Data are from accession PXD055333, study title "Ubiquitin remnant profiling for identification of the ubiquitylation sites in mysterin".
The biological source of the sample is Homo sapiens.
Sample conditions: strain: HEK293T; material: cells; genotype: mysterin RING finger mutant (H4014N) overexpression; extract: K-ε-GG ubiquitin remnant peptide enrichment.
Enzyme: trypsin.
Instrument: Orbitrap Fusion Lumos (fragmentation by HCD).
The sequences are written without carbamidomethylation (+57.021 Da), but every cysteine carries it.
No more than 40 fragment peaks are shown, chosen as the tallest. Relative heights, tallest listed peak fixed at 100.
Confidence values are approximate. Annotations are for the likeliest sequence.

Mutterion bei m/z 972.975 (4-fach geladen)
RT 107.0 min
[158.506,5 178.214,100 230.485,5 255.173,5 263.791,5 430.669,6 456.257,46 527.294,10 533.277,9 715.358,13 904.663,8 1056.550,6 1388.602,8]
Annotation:
456.257  y4
527.294  y5
533.277  b5
715.358  y7
Sequences that fit:
* SFAQVLELSAEASK[GG]EAALANQEVWEETQGMAPPSR | 0.60